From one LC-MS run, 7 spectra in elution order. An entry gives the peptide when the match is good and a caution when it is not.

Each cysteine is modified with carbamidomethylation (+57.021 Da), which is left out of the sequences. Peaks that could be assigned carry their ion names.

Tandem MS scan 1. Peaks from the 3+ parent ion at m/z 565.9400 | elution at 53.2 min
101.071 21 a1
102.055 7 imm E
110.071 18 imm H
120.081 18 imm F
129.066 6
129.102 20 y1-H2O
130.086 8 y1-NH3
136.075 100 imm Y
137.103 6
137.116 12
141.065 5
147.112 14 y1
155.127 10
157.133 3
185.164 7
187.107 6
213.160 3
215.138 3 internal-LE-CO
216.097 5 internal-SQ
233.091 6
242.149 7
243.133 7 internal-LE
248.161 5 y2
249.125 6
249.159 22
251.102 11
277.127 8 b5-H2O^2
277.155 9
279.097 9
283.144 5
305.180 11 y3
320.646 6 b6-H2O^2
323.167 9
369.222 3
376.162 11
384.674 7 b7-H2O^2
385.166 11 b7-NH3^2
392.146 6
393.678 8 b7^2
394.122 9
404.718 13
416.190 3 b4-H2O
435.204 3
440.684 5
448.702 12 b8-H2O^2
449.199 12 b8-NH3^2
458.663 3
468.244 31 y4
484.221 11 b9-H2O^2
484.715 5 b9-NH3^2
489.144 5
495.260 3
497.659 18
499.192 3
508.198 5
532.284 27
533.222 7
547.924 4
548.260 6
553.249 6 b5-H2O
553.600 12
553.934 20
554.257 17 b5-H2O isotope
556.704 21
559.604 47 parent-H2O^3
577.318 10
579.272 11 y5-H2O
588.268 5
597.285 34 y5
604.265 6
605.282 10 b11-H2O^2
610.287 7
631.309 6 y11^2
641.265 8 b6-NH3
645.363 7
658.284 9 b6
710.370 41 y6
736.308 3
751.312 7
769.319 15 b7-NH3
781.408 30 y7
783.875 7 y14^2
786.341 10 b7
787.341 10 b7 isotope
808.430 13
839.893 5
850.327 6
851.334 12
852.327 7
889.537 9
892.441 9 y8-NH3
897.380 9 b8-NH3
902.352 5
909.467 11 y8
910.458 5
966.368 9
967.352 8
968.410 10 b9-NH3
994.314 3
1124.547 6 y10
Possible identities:
  QGTFHSQQALEYGTK with an M+1 precursor, probability 0.90
Theoretical neutral mass: 1693.8060 Da
Species: Homo sapiens
Measured neutral mass: 1694.798 Da (M+1 peak)

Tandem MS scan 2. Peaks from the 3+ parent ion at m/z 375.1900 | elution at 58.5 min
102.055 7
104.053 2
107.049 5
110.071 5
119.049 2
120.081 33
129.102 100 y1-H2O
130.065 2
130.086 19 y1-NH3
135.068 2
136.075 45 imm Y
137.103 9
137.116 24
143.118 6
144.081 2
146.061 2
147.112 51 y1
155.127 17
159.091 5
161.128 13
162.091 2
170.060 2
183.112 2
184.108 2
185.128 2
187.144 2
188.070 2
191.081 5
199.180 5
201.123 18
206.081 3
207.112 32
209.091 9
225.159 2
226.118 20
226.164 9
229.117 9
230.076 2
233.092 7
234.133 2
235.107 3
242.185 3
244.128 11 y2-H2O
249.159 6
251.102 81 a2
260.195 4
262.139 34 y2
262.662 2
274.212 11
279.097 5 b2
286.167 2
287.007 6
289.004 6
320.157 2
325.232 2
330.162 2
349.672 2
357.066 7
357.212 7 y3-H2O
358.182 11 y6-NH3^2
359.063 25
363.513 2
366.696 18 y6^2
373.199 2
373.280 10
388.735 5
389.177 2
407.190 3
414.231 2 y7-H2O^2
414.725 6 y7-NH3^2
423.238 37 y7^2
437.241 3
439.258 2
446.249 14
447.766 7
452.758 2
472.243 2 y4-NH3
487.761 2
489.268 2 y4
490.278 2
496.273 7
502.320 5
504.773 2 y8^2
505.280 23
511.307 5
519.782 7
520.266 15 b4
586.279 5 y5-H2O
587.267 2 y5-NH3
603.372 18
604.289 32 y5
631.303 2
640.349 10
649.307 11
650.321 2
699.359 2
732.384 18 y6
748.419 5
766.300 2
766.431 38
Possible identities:
  DYLKDNLDK, probability 0.99
Theoretical neutral mass: 1122.5557 Da
Species: Homo sapiens
Measured neutral mass: 1122.548 Da

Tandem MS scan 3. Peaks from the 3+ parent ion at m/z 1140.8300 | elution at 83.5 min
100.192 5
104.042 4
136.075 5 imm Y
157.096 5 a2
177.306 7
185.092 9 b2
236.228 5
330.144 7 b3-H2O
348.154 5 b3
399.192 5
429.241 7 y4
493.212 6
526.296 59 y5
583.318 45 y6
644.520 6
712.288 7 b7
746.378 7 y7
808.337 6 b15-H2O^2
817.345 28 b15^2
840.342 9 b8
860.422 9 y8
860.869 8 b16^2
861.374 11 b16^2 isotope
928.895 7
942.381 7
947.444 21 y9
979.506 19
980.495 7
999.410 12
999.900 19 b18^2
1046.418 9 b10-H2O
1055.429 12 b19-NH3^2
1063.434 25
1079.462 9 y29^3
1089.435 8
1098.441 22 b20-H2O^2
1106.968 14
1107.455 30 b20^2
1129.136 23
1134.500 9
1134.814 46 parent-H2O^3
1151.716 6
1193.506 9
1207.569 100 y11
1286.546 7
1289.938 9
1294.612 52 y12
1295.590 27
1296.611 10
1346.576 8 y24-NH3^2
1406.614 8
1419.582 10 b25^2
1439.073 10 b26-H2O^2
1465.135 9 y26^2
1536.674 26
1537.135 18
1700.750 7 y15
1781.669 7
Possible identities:
  PSYGSGYQSHQGQQQSYN[Deamidated]QSPYSNYGPPQGK, probability 0.55
  PSYGSGYQSHQGQQQSYNQ[Deamidated]SPYSNYGPPQGK, probability 0.35
  PSYGSGYQSHQGQQQSYNQSPYSNYGPPQGK with an M+1 precursor, probability 0.10
Species: Homo sapiens
Measured neutral mass: 3419.468 Da

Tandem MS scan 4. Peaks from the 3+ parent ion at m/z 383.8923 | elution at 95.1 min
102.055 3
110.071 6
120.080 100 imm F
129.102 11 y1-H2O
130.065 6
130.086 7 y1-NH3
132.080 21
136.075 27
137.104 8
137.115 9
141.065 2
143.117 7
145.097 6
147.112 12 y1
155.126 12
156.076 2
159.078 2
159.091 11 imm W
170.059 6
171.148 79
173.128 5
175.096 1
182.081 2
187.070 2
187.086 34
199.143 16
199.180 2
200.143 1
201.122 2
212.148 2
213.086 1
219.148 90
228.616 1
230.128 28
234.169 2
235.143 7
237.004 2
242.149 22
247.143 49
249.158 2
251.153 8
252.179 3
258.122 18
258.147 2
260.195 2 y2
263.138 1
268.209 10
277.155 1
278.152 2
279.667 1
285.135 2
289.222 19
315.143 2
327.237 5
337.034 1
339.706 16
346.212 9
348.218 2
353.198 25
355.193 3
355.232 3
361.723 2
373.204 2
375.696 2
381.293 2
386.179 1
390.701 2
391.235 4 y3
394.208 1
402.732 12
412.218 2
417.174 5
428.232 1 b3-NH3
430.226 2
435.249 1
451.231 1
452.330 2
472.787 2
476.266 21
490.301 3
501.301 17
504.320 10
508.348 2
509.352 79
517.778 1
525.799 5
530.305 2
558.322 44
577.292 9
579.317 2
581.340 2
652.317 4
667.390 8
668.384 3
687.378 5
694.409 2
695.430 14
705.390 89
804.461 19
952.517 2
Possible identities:
  [Acetyl]-RFVKWMIK, probability 0.30
Measured neutral mass: 1148.655 Da

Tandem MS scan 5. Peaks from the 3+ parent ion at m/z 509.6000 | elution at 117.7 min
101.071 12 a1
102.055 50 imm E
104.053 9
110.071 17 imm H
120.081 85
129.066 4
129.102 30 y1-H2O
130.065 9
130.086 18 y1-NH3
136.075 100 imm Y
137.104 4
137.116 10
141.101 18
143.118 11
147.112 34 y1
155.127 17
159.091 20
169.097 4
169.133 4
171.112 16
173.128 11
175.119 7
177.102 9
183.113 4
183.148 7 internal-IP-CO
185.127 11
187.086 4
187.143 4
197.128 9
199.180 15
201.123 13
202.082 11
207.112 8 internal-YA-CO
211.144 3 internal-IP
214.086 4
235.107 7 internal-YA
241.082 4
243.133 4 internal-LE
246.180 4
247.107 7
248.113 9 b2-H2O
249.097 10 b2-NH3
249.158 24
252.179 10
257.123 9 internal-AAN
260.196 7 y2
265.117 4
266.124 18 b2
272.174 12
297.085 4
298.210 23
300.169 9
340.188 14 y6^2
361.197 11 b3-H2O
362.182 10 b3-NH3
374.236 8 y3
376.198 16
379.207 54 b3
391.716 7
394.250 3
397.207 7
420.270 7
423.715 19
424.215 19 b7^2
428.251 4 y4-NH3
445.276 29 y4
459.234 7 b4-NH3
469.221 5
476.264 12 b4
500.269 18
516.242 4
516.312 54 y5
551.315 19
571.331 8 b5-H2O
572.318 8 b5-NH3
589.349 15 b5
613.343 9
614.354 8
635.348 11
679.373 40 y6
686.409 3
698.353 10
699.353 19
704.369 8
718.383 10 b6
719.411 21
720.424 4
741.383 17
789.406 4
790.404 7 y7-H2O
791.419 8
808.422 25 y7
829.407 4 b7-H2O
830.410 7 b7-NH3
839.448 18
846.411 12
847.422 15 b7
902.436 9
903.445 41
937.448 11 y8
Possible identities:
  QHIPLEEYAANLK with an M+1 precursor, probability 0.90
Theoretical neutral mass: 1524.7936 Da
Species: Homo sapiens
Measured neutral mass: 1525.778 Da (M+1 peak)

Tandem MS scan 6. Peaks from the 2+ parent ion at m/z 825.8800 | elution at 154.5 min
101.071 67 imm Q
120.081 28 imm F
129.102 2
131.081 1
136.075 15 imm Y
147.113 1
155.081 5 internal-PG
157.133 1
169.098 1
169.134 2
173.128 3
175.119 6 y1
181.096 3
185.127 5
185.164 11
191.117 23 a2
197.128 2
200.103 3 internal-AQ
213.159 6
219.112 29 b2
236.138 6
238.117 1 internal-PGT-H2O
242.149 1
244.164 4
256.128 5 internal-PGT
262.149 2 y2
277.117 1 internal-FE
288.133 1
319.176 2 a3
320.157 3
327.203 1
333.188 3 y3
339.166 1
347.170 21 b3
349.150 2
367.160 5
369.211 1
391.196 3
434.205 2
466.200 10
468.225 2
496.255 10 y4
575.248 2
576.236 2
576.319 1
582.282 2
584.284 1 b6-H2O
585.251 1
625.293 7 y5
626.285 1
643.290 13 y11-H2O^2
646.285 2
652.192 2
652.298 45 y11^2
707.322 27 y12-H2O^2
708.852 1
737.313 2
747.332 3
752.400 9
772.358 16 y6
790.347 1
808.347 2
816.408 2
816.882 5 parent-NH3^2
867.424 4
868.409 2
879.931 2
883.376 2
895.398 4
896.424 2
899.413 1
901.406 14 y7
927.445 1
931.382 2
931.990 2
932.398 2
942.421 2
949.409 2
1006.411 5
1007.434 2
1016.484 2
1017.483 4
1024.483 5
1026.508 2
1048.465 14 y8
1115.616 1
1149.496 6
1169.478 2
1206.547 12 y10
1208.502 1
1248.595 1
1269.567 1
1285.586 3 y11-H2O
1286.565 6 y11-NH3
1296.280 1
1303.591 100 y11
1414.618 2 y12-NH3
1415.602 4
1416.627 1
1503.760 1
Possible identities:
  FAQPGTFEFEYASR with an M+1 precursor, probability 0.90
Theoretical neutral mass: 1648.7522 Da
Species: Homo sapiens
Measured neutral mass: 1649.745 Da (M+1 peak)

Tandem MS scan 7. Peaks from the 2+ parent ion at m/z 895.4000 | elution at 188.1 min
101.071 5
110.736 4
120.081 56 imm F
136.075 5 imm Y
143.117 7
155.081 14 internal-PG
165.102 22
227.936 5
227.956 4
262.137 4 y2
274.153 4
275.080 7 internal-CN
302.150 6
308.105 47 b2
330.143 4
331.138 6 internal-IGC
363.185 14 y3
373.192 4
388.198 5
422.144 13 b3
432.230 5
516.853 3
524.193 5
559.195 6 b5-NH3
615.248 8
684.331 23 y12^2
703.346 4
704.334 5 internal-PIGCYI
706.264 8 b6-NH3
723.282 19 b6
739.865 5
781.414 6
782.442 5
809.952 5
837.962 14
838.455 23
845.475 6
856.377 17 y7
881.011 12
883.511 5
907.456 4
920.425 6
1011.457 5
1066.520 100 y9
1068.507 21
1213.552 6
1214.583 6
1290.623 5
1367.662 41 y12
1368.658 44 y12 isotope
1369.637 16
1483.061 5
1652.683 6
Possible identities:
  FCNPGFPIGCYITDK with an M+1 precursor, probability 0.80
  FCN[Deamidated]PGFPIGCYITDK, probability 0.10
Species: Homo sapiens
Measured neutral mass: 1788.785 Da (M+1 peak)

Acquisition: The analysed material came from Homo sapiens. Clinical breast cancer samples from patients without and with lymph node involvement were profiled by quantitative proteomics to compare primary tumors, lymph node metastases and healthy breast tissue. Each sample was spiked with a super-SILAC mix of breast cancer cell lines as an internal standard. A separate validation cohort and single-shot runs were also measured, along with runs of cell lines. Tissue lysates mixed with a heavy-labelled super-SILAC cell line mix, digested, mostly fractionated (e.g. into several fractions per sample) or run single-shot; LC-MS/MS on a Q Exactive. The digestion used trypsin. Fragmentation type: HCD.